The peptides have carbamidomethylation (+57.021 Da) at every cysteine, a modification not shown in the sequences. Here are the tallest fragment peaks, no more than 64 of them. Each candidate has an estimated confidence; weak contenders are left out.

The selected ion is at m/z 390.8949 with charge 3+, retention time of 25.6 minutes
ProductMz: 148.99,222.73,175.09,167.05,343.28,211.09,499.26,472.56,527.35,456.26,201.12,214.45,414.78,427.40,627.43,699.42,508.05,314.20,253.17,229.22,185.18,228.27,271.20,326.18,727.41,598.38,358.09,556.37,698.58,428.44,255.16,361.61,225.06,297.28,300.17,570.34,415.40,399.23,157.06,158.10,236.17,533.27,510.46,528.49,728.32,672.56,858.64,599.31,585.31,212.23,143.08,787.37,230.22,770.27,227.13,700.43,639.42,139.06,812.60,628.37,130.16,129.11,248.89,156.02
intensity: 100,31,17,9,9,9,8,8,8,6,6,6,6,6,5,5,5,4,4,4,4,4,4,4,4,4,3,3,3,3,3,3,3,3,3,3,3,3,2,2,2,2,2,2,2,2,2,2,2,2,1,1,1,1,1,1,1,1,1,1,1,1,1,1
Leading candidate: ARDLAAELRR, 99%
PTMs: none; Chemical formula: C48H87N19O15; Calculated monoisotopic mass: 1169.6629 Da; Precursor error: -0.0 ppm; Explained intensity: 35%; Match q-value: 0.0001; Order not fixed by the main ion series: A1-R2, L8-R9
Ion assignments: y(1) 175.09 | b(2)-NH3 211.09 | y(3) 2+ 222.73 | b(2) 228.27 | b(3)-NH3 326.18 | b(3) 343.28 | y(7) 2+ 414.78 | b(4) 456.26 | y(8) 2+ 472.56 | b(9) 2+ 499.26 | b(5) 527.35 | b(5) M+1 528.49 | y(4)-NH3 556.37 | b(6) 598.38 | b(6) M+1 599.31 | b(7) 727.41 | b(7) M+1 728.32

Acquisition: The sample derives from Mycolicibacterium smegmatis. The sample: material: whole cells; medium: Middlebrook 7H9; time: mid-exponential phase (OD600 0.8); genotype: wild type. Proteins were digested with trypsin. The spectra were recorded on Orbitrap Fusion. Low-resolution MS/MS; allow 0.5 m/z on fragment masses.